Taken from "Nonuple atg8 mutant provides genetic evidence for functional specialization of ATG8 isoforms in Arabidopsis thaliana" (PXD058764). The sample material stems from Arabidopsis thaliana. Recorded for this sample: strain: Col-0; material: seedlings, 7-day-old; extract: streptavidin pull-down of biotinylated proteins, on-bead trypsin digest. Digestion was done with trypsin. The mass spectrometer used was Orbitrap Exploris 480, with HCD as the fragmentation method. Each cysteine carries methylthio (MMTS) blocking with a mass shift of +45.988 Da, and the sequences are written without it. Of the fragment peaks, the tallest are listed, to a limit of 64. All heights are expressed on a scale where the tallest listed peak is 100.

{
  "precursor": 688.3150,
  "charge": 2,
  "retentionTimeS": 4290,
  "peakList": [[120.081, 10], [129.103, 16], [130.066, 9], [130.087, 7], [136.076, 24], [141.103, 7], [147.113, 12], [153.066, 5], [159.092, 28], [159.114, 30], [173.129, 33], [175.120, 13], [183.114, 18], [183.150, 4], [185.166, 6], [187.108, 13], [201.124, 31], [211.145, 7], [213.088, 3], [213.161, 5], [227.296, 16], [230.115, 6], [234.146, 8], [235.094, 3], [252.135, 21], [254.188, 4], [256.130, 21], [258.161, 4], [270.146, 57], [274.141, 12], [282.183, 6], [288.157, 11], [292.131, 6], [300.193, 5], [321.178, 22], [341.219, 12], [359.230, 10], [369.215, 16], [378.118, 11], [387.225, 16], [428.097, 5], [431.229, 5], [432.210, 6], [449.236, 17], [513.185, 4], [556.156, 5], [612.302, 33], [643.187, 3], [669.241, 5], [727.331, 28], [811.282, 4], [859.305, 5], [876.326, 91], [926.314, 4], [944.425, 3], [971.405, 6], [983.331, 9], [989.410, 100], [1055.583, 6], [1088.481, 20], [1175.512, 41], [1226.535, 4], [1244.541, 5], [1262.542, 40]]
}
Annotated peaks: 147.113 y1 +K, 234.146 y2 +S, 321.178 y3 +S, 449.236 y4 +Q, 612.302 y5 +Y, 727.331 y6 +D, 876.326 y7 +C, 989.410 y8 +L, 1088.481 y9 +V, 1175.512 y10 +S, 1262.542 y11 +S, 201.124 b2 +IS, 288.157 b3 +S, 387.225 b4 +V, 129.103 y1-H2O, 130.087 y1-NH3, 431.229 y4-H2O, 432.210 y4-NH3, 859.305 y7-NH3, 971.405 y8-H2O, 1244.541 y11-H2O, 183.114 b2-H2O, 270.146 b3-H2O, 369.215 b4-H2O, 173.129 a2, 359.230 a4, 159.114 int(SV-CO), 185.166 int(VL-CO), 187.108 int(SV), 213.161 int(VL), 256.130 int(SSV-H2O), 274.141 int(SSV), 282.183 int(SVL-H2O), 292.131 int(YQ), 300.193 int(SVL), 378.118 int(LCD), 428.097 int(CDY), 556.156 int(CDYQ), 136.076 Imm-Y
Peptide matches:
1. ISSVLCDYQSSK (99%)
Modifications: only the fixed ones
Formula: C57H94N14O21S2
Monoisotopic mass: 1374.6159 Da
Precursor error: -0.4 ppm
Explained intensity: 80%
Bonds covered: 11 of 11
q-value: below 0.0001
Source protein: Acetyl-coenzyme A carboxylase carboxyl transferase subunit beta, chloroplastic (accD, P56765)
Location: 382-393
Species: Arabidopsis thaliana
Precursor neutral mass: 1374.615 Da